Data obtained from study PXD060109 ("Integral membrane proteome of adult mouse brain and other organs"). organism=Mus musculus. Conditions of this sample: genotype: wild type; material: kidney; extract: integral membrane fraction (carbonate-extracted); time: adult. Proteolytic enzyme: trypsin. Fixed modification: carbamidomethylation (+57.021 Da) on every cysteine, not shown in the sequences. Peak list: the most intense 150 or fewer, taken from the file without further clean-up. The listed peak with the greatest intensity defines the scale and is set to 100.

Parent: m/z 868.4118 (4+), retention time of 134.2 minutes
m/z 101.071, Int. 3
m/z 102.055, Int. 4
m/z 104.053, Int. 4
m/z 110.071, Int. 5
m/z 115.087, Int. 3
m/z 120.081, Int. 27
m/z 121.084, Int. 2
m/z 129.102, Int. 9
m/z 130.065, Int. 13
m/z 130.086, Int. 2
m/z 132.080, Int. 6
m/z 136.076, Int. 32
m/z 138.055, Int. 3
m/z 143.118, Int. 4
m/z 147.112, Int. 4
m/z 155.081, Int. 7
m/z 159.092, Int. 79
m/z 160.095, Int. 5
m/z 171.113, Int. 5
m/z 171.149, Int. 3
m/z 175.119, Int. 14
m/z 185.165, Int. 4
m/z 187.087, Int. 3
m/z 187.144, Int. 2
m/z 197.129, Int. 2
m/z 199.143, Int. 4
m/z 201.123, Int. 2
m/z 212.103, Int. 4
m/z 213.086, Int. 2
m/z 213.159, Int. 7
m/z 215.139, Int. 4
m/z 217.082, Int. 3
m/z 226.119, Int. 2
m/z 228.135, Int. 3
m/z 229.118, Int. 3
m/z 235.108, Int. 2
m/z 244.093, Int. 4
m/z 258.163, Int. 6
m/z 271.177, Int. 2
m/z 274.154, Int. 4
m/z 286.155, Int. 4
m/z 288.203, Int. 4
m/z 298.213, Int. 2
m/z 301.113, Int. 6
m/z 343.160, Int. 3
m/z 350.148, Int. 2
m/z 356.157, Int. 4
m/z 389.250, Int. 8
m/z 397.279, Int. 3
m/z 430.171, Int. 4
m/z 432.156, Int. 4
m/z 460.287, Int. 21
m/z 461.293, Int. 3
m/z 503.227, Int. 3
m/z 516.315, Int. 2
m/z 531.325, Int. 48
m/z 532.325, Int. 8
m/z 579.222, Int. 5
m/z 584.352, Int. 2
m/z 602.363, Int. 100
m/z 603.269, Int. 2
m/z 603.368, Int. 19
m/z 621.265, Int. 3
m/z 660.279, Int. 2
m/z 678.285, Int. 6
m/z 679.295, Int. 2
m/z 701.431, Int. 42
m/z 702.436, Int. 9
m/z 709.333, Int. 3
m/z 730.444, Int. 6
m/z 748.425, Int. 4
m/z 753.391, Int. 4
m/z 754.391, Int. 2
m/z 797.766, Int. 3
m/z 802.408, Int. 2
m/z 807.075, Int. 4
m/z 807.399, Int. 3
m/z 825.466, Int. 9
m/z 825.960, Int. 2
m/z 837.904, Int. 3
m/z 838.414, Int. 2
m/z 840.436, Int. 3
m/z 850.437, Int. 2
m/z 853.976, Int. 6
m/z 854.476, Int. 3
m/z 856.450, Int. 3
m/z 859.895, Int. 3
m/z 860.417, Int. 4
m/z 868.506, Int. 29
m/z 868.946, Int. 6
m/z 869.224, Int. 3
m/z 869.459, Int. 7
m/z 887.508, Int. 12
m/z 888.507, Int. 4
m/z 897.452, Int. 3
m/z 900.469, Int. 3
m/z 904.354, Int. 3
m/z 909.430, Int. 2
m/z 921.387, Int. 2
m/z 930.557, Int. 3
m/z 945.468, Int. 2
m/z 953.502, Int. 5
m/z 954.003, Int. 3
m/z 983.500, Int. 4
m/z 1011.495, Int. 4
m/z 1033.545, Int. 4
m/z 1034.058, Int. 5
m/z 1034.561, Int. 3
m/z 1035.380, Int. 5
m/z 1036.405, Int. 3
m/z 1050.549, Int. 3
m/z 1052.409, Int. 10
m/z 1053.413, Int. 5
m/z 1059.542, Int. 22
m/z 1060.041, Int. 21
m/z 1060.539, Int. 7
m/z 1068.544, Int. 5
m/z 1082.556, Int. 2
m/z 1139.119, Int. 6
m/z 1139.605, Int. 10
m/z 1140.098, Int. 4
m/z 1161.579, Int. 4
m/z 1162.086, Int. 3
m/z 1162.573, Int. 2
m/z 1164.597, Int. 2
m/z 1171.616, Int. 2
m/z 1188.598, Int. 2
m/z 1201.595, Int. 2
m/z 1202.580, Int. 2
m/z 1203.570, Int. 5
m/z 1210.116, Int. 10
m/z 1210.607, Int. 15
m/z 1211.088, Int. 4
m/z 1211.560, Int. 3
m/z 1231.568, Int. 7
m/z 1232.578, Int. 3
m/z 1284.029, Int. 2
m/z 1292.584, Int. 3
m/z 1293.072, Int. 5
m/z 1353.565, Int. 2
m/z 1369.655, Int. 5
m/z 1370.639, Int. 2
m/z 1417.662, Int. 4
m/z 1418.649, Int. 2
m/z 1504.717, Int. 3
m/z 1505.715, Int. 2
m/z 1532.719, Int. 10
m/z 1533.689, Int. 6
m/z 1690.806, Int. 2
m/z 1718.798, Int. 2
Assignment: GGADMFVENMPGFPDNIRPSSSGGYWVAAATIR 99%
Backbone bonds with an ion: 17 of 32 | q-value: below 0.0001 | Protein: Adipocyte plasma membrane-associated protein (Apmap, Q9D7N9) | Measured neutral mass: 3469.618 Da
Assigned peaks: {"102.055": "immonium E", "104.053": "immonium M", "120.081": "immonium F", "121.084": "immonium F+i", "136.076": "immonium Y", "143.118": "internal-VA-CO", "155.081": "internal-PG", "159.092": "immonium W", "160.095": "immonium W+i", "171.113": "internal-VA", "175.119": "y1", "187.144": "internal-TI-CO", "197.129": "internal-TI-H2O", "201.123": "internal-VE-CO", "213.086": "internal-PD", "215.139": "internal-TI", "228.135": "internal-NI", "229.118": "internal-VE", "244.093": "internal-EN", "271.177": "y2-NH3", "286.155": "internal-WV", "288.203": "y2", "301.113": "b4", "343.160": "internal-VEN", "350.148": "internal-YW", "389.250": "y3", "432.156": "b5", "460.287": "y4", "461.293": "y4+i", "531.325": "y5", "532.325": "y5+i", "579.222": "b6", "584.352": "y6-H2O", "602.363": "y6", "603.368": "y6+i", "660.279": "b7-H2O", "678.285": "b7", "701.431": "y7", "702.436": "y7+i", "807.075": "y23^3", "887.508": "y8", "888.507": "y8+i", "904.354": "b9-NH3", "921.387": "b9", "953.502": "y18^2", "954.003": "y18^2+i", "1033.545": "y9-NH3", "1035.380": "b10-NH3", "1050.549": "y20-H2O^2", "1052.409": "b10", "1053.413": "b10+i", "1059.542": "y20^2", "1060.041": "y20^2+i", "1060.539": "y20^2+2i", "1161.579": "y22^2", "1162.086": "y22^2+i", "1201.595": "y23-NH3^2", "1210.116": "y23^2", "1210.607": "y23^2+i", "1353.565": "b13"}